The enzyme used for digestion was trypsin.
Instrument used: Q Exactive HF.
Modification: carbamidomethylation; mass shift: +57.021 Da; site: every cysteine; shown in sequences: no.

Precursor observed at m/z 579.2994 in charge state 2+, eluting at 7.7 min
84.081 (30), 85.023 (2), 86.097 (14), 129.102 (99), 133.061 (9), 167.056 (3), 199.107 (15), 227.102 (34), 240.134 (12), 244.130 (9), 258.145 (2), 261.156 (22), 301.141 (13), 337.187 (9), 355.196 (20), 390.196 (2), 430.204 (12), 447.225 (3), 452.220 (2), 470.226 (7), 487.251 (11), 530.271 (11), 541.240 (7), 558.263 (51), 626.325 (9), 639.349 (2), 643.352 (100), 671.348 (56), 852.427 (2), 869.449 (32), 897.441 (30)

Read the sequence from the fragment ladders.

The neutral mass is 1156.584 Da for the 2+ precursor at m/z 579.2994.

y series, C-terminal end first, starting from the mass of water plus a proton (19.018):
y1 133.061: +114.043 = N
y2 261.156: +128.095 = K
y3 390.196: +129.040 = E
y4 487.251: +97.055 = P
End of the y ladder to MH+: 670.34 = a stretch that the mass alone does not identify

b series, N-terminal residue first, counted from a proton (1.007):
b(n) 430.204: +429.197 = a stretch that the mass alone does not identify
b(n) 558.263: +128.059 = Q
b(n) 671.348: +113.085 = L/I
b(n) 897.441: +226.093 = maybe E + P; order not shown
From the final b ion to the full peptide (MH+, water subtracted): 242.14 = maybe E + L/I, or K + N; order not shown

Putting the steps together: <gap 429.197>QLPEKN. This is not a full sequence. Leu and Ile weigh the same, so both are written L.

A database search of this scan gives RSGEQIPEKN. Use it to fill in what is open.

- RSGE: calculated 429.197, observed 429.197
Peptide mass: 1156.584 Da (calculated).

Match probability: 0.99
What each peak is: 133.061 is y1, 261.156 is y2, 390.196 is y3, 487.251 is y4, 430.204 is b4, 558.263 is b5, 671.348 is b6, 897.441 is b8, 244.130 is y2-NH3, 470.226 is y4-NH3, 541.240 is b5-NH3, 530.271 is a5, 643.352 is a6, 869.449 is a8, 337.187 is internal-PEK-H2O, 355.196 is internal-PEK, 84.081 is imm(K-NH3), 86.097 is imm(L/I)